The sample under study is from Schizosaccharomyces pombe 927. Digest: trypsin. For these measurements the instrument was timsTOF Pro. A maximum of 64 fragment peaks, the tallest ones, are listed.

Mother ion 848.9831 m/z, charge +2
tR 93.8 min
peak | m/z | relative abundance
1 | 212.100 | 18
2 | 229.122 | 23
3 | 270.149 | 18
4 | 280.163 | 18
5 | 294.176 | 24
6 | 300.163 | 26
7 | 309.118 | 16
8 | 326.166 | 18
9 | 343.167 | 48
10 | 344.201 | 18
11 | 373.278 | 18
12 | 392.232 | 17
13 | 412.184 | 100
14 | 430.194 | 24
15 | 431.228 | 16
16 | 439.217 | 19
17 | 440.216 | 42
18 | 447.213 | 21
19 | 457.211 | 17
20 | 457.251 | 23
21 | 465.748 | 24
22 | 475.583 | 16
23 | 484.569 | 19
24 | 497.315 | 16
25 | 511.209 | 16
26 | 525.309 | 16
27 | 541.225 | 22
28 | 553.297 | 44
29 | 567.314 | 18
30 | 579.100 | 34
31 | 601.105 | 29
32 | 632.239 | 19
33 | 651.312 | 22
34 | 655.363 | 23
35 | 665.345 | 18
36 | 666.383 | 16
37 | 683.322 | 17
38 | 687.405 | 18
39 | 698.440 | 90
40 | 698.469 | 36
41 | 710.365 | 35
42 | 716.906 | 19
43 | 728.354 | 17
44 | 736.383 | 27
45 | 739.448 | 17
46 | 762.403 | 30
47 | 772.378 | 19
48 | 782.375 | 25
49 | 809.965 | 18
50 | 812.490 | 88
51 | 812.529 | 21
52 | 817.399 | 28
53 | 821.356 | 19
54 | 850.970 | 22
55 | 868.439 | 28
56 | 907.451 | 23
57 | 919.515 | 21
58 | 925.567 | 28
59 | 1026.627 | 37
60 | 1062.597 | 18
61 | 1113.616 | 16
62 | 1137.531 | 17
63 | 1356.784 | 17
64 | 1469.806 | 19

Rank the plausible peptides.
* DINSLQTLNPDLILK (confidence 99%)

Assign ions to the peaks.
229.122 b2; 343.167 b3; 373.278 y3; 412.184 b4-H2O; 430.194 b4; 440.216 int LNPD; 698.440 y6; 772.378 b7; 812.490 y7; 868.439 b8-NH3; 925.567 y8; 1026.627 y9

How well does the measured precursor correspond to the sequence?
The mass error is +6.4 ppm, as the calculated m/z is 848.9776.

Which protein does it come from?
Uncharacterized mitochondrial membrane protein C800.14c (SPBC800.14c, Q9C0W5), residues 106 to 120.

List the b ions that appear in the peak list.
b2, b3, b4 and b7.

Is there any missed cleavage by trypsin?
The peptide contains none.